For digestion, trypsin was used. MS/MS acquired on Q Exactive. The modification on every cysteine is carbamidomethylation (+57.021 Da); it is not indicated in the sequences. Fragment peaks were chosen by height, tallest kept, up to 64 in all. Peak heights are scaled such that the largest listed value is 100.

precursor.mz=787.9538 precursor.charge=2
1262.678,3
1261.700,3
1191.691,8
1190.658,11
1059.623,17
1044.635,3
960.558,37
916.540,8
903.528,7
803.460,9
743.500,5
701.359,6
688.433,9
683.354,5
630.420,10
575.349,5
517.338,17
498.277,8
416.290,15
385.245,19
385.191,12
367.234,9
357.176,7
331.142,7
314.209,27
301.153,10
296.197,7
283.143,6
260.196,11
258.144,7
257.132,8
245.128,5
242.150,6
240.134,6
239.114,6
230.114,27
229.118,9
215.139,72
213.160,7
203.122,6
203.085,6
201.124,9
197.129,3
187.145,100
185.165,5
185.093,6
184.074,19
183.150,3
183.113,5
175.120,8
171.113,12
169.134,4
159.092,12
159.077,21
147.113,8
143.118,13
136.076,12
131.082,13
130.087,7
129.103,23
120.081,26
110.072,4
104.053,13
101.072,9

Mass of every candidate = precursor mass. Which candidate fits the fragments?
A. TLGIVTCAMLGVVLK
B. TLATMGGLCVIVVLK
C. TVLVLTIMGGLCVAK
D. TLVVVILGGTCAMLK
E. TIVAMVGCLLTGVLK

TIVAMVGCLLTGVLK, candidate E. A count of matched b and y ions gives 5 for A, 3 for B, 4 for C, 5 for D and 14 for E.

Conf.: firm, 99%
Interpreted peaks:
a2 187.15
b2 215.14
y9 960.56
b3 314.21
y1-H2O 129.10
internal TG 159.08
b4 385.25
y5 517.34
y10 1059.62
y4 416.29
internal TG-CO 131.08
imm. M 104.05
internal VA-CO 143.12
internal VA 171.11
y11 1190.66
y2 260.20
y6 630.42
b4-H2O 367.23
y1 147.11
b5-H2O 498.28
y1-NH3 130.09
internal IV 213.16
y8 903.53
internal GCL 331.14
b3-H2O 296.20
internal TGV 258.14
internal TGV-H2O 240.13
internal AM 203.09
internal IV-CO 185.17
y7 743.50
b2-H2O 197.13
y12 1261.70